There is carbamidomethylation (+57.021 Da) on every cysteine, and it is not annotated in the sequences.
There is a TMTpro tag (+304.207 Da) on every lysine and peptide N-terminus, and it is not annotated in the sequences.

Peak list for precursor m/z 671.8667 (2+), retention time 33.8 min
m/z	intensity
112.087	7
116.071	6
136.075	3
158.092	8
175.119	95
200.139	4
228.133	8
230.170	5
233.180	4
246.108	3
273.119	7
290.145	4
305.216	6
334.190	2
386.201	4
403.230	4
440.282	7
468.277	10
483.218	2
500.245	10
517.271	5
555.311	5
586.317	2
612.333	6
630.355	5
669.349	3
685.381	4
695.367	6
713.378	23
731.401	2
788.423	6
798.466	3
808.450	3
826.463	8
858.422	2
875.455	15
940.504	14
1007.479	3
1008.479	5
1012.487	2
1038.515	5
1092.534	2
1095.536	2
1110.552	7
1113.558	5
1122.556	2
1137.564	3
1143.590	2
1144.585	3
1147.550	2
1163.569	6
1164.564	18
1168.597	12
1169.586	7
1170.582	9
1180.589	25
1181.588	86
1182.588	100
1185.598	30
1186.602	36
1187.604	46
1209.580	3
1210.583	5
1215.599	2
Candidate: YSGTLNLDR
How sure: 99%
PTMs: only the fixed ones
Theoretical neutral mass: 1341.7213 Da
Mass error: -1.8 ppm
Cleavages seen: 8 of 8
Neutral mass: 1341.719 Da
Order not fixed by the main ion series: none
Peaks accounted for:
112.087	7	imm R-NH3
116.071	6	?
136.075	3	imm Y
158.092	8	y1-NH3
175.119	95	y1
200.139	4	?
228.133	8	?
230.170	5	?
233.180	4	?
246.108	3	int SGT
273.119	7	y2-NH3
290.145	4	y2
305.216	6	intact tag
334.190	2	?
386.201	4	y3-NH3
403.230	4	y3
440.282	7	a1
468.277	10	b1
483.218	2	?
500.245	10	y4-NH3
517.271	5	y4
555.311	5	b2
586.317	2	?
612.333	6	b3
630.355	5	y5
669.349	3	?
685.381	4	a4
695.367	6	b4-H2O
713.378	23	b4
731.401	2	y6
788.423	6	y7
798.466	3	a5
808.450	3	b5-H2O
826.463	8	b5
858.422	2	y8-NH3
875.455	15	y8
940.504	14	b6
1007.479	3	?
1008.479	5	?
1012.487	2	?
1038.515	5	?
1092.534	2	?
1095.536	2	?
1110.552	7	?
1113.558	5	?
1122.556	2	?
1137.564	3	?
1143.590	2	?
1144.585	3	?
1147.550	2	?
1163.569	6	?
1164.564	18	?
1168.597	12	?
1169.586	7	?
1170.582	9	?
1180.589	25	?
1181.588	86	?
1182.588	100	?
1185.598	30	?
1186.602	36	?
1187.604	46	?
1209.580	3	?
1210.583	5	?
1215.599	2	?

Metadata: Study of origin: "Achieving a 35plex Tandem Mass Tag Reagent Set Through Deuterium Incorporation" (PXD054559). The sample was prepared from Homo sapiens. Digestion was done with trypsin. Peptides were fragmented with HCD.